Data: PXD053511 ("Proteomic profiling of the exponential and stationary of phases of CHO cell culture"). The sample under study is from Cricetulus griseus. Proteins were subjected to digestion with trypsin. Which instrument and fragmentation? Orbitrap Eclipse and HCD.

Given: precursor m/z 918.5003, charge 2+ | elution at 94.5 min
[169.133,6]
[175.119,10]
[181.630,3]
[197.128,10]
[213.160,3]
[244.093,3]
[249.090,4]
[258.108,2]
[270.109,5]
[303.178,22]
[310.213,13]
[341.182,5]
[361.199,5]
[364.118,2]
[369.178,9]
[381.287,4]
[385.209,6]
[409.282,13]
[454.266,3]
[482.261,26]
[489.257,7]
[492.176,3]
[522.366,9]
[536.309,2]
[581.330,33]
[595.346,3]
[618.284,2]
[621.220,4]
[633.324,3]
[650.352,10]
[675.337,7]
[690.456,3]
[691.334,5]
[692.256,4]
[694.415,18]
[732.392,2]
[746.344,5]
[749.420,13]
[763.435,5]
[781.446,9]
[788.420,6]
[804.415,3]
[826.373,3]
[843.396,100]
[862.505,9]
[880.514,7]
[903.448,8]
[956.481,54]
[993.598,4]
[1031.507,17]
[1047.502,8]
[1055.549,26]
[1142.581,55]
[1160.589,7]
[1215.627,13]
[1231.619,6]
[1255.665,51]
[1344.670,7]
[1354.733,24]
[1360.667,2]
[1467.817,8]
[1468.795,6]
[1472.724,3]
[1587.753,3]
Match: GDPVLVLSVIPGAAEDQR (99%)
Molecular formula: C80H134N22O27 | Calculated monoisotopic mass: 1834.9789 Da | Mass error: +3.9 ppm | Share of listed intensity explained: 75% | Cleavages seen: 12 of 17 | Precursor neutral mass: 1834.986 Da | Stretches of unproven order: G1-P3, G12-A13, A14-D16
Ions assigned:
- y8, 843.40
- y11, 1142.58
- y9, 956.48
- y12, 1255.67
- b6, 581.33
- y10, 1055.55
- b5, 482.26
- y13, 1354.73
- y2, 303.18
- b7, 694.42
- PVL internal, 310.21
- PVLV internal, 409.28
- y1, 175.12
- PV internal, 197.13
- b9-H2O, 862.51
- b8, 781.45
- b4, 369.18
- PVLVL internal, 522.37
- y14, 1467.82
- b9, 880.51
- PV-CO internal, 169.13
- b3, 270.11
- y7, 746.34
- b8-H2O, 763.44
- a4, 341.18
- b10, 993.60
- y8-NH3, 826.37
- a5, 454.27
- DQ internal, 244.09
- VL internal, 213.16
- y5, 618.28
Apparently also in the isolation window: M[Oxidation]TDQEAIQDLWQWR, charge 2, m/z 918.43; its peaks: b2 249.09, y2 361.20, b3 364.12, y3 489.26, b4 492.18, b5 621.22, y4 675.34, b6 692.26, y5 788.42, y6 903.45, y7 1031.51, y9 1215.63, y10 1344.67, y11 1472.72, y12 1587.75